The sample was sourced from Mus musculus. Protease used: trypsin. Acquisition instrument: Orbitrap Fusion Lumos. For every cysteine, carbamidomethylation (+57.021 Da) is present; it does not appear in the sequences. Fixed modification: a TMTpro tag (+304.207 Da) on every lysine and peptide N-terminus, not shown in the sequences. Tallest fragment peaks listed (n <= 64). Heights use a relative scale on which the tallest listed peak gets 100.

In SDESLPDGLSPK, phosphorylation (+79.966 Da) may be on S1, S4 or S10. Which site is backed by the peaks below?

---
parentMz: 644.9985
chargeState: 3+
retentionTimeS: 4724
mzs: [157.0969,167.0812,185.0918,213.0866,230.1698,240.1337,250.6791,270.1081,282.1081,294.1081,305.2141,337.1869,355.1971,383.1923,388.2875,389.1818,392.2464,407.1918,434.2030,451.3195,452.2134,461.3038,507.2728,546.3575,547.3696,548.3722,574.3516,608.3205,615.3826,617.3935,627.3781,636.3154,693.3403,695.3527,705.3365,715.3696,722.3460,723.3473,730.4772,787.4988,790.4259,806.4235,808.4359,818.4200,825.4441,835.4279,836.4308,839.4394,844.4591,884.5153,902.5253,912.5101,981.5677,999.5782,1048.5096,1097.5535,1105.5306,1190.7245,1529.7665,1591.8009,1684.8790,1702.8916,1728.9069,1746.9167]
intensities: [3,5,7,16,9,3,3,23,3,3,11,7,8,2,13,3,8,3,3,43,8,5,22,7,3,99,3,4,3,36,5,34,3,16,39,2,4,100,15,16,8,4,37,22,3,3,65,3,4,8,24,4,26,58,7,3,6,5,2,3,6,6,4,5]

The ions b4+ at 723.3473, b5+ at 836.4308 and b7+ at 1048.5096 fit S10 and not S4. b3+ at 636.3154, b4+ at 723.3473 and b5+ at 836.4308: consistent with S10, not with S1. The site of modification is S10; the peptide is SDESLPDGLS[Phospho]PK.

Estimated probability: 99%
Peak identities: 185.0918 -> int PD-CO; 213.0866 -> int PD; 270.1081 -> int PDG; 305.2141 -> cleaved tag; 383.1923 -> int LPDG; 392.2464 -> b1+; 451.3195 -> y1+; 507.2728 -> b2+; 548.3722 -> y2+; 608.3205 -> a3+; 617.3935 -> y3-H3PO4+; 636.3154 -> b3+; 695.3527 -> a4+; 705.3365 -> b4-H2O+; 715.3696 -> y3+; 723.3473 -> b4+; 730.4772 -> y4-H3PO4+; 787.4988 -> y5-H3PO4+; 808.4359 -> a5+; 818.4200 -> b5-H2O+; 836.4308 -> b5+; 902.5253 -> y6-H3PO4+; 999.5782 -> y7-H3PO4+; 1048.5096 -> b7+; 1097.5535 -> y7+; 1105.5306 -> b8+